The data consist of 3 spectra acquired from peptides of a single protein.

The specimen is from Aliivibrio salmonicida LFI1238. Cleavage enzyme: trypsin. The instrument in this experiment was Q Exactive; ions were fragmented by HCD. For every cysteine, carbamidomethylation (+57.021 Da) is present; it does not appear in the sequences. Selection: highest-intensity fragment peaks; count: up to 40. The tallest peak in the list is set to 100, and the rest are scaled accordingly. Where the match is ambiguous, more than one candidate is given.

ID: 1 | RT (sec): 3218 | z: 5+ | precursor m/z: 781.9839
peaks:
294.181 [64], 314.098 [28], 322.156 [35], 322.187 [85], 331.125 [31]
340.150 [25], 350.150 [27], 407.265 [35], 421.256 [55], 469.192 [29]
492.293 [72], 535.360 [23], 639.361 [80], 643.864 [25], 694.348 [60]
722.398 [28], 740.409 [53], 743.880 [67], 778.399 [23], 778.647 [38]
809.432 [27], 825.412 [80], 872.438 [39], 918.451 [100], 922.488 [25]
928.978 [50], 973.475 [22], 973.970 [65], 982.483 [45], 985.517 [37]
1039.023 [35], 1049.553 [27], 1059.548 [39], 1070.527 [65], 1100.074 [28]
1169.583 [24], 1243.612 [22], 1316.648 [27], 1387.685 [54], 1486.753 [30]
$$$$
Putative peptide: LAHVAFTSQDYSTFNFLQWYVAEQHEEEKLFK
Reliability: secure, 99%
Other candidates: -
Explained peaks:
294.181 y2
322.156 internal-WY-CO
322.187 b3
331.125 internal-SQD
350.150 internal-WY
407.265 y3
421.256 b4
492.293 b5
535.360 y4
639.361 b6
694.348 y11 2+
722.398 b7-H2O
740.409 b7
743.880 y12 2+
809.432 b8-H2O
825.412 y13 2+
918.451 y14 2+
922.488 y7
973.475 y15-H2O 2+
973.970 y15-NH3 2+
982.483 y15 2+
1039.023 y16 2+
1059.548 y8
1070.527 b10
1169.583 y18 2+
1316.648 y10
1387.685 y11
1486.753 y12

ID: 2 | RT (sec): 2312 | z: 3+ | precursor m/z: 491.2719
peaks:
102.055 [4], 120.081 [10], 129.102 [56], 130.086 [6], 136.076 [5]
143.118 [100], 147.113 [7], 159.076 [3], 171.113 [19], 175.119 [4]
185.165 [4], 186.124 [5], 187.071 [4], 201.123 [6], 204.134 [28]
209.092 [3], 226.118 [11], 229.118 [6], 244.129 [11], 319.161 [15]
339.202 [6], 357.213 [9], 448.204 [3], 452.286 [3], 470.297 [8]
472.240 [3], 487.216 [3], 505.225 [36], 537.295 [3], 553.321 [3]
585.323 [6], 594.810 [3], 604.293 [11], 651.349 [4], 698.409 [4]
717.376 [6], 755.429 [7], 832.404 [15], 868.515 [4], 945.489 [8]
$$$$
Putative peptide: GILDKIDLVGEDGK
Reliability: secure, 99%
Other candidates: -
Explained peaks:
102.055 imm(E)
129.102 y1-H2O
130.086 y1-NH3
143.118 a2
147.113 y1
159.076 internal-GE-CO
171.113 b2
186.124 y2-H2O
187.071 internal-GE
201.123 internal-LD-CO
204.134 y2
229.118 internal-LD
244.129 internal-DK
319.161 y3
357.213 internal-LDK
448.204 y4
470.297 internal-ILDK
472.240 internal-DKID
487.216 y5-H2O
505.225 y5
537.295 y10 2+
594.810 y11 2+
604.293 y6
651.349 y12 2+
717.376 y7
755.429 b7
832.404 y8
868.515 b8
945.489 y9

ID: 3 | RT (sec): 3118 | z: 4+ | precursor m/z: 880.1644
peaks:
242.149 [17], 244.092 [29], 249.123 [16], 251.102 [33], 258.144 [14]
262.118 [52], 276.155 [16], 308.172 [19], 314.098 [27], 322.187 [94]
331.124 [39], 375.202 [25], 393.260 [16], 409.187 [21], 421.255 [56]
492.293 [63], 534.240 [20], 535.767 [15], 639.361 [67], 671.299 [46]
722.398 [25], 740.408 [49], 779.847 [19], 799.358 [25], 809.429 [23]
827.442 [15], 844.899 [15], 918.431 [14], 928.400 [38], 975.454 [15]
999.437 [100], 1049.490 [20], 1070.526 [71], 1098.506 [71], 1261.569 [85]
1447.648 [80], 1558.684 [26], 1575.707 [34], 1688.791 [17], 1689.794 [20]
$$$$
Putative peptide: LAHVAFTSQDYSTFNFLQWYVAEQHEEEK
Reliability: secure, 99%
Other candidates: -
Explained peaks:
242.149 internal-LQ
244.092 internal-QD
249.123 internal-FT
251.102 internal-YS
258.144 y2-H2O
262.118 internal-FN
276.155 y2
308.172 internal-AHV
322.187 b3
331.124 internal-SQD
375.202 internal-NFL
393.260 a4
409.187 internal-FNF
421.255 b4
492.293 b5
534.240 y4
535.767 b10 2+
639.361 b6
671.299 y5
722.398 b7-H2O
740.408 b7
779.847 y12-NH3 2+
799.358 y6
809.429 b8-H2O
827.442 b8
844.899 y13 2+
918.431 y14 2+
928.400 y7
975.454 y15 2+
999.437 y8
1070.526 b10
1098.506 y9
1261.569 y10
1447.648 y11
1558.684 y12-NH3
1575.707 y12
1688.791 y13
1689.794 y13 13C

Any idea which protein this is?
Ferritin (ftnA, B6EGR6).

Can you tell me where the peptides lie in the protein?
LAHVAFTSQDYSTFNFLQWYVAEQHEEEK (104-132), LAHVAFTSQDYSTFNFLQWYVAEQHEEEKLFK (104-135), GILDKIDLVGEDGK (136-149).

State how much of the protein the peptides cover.
Residues covered: 46; residues in the protein: 175; coverage: 26%.